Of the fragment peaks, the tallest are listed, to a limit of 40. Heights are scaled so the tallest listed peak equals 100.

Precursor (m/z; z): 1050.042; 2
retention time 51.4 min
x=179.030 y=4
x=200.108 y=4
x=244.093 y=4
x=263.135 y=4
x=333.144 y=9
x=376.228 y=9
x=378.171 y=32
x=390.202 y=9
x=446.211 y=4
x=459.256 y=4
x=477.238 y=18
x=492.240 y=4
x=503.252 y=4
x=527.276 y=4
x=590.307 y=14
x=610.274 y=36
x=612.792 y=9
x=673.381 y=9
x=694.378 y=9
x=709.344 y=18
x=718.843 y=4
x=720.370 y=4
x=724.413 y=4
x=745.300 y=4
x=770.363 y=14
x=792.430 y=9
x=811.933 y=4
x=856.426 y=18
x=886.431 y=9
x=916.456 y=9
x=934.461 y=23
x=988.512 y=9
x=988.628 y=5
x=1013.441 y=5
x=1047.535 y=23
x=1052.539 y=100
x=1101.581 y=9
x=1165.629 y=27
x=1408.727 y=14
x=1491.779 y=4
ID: DVYVITDQIPVFVTM[Oxidation]SQK
Certainty: 99%
Modifications: oxidation on M15 | Molecular formula: C95H151N21O30S | Monoisotopic mass: 2098.0656 Da | Protein: Transmembrane glycoprotein NMB (Gpnmb, Q99P91) | Location: 228-245 | Organism: Mus musculus | Precursor neutral mass: 2098.069 Da
Ions assigned:
x=179.030 y=4 (?)
x=200.108 y=4 (?)
x=244.093 y=4 (internal DQ)
x=263.135 y=4 (internal VY)
x=333.144 y=9 (?)
x=376.228 y=9 (internal YVI)
x=378.171 y=32 (b3)
x=390.202 y=9 (?)
x=446.211 y=4 (?)
x=459.256 y=4 (?)
x=477.238 y=18 (b4)
x=492.240 y=4 (?)
x=503.252 y=4 (?)
x=527.276 y=4 (?)
x=590.307 y=14 (b5)
x=610.274 y=36 (y5)
x=612.792 y=9 (?)
x=673.381 y=9 (b6-H2O)
x=694.378 y=9 (?)
x=709.344 y=18 (y6)
x=718.843 y=4 (?)
x=720.370 y=4 (?)
x=724.413 y=4 (?)
x=745.300 y=4 (?)
x=770.363 y=14 (?)
x=792.430 y=9 (y7-CH4SO)
x=811.933 y=4 (y14++)
x=856.426 y=18 (y7)
x=886.431 y=9 (?)
x=916.456 y=9 (b8-H2O)
x=934.461 y=23 (b8)
x=988.512 y=9 (?)
x=988.628 y=5 (?)
x=1013.441 y=5 (?)
x=1047.535 y=23 (b9)
x=1052.539 y=100 (y9)
x=1101.581 y=9 (?)
x=1165.629 y=27 (y10)
x=1408.727 y=14 (y12)
x=1491.779 y=4 (y13-H2O)

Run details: The sample was prepared from Mus musculus. The sample: strain: C57BL/6; material: secretome (conditioned medium) of spleen-derived macrophages; medium: RPMI with 1% penicillin-streptomycin (serum-free, 12 h conditioning). The peptides result from digestion with trypsin. The data come from TripleTOF 6600.